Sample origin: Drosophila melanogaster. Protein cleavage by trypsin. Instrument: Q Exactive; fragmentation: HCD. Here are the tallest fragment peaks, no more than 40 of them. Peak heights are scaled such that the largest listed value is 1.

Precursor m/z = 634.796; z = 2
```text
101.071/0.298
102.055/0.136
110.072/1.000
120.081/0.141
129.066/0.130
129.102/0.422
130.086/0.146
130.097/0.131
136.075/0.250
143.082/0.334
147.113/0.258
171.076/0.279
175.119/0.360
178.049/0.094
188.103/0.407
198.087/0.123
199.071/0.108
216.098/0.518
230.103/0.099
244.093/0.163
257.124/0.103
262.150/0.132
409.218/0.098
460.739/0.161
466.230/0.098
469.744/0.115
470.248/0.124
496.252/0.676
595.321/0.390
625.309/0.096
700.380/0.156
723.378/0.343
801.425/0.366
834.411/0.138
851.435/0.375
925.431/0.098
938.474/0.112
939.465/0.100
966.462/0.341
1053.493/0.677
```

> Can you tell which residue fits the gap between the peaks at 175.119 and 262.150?
The gap equals 87.031 and corresponds to serine (S), which has a residue mass of 87.032.

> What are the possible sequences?
  NTSDQQVSFSR: 99%

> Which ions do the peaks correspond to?
y1 175.119; y2 262.150; y3 409.218; y4 496.252; y5 595.321; y6 723.378; y7 851.435; y8 966.462; y9 1053.493; b2 216.098; y7-NH3 834.411; b2-H2O 198.087; b2-NH3 199.071; a2 188.103; DQ internal 244.093; QQ internal 257.124; imm(Q) 101.071; imm(F) 120.081

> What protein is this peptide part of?
Inactive peptidyl-prolyl cis-trans isomerase shutdown (shu, Q9W1I9), residues 403 to 413.

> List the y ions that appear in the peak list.
y1, y2, y3, y4, y5, y6, y7, y8 and y9.

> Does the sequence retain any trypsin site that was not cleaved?
It has none.

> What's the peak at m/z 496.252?
m/z 496.252 is identified as y4, representing the last 4 residues (SFSR), charge 1+.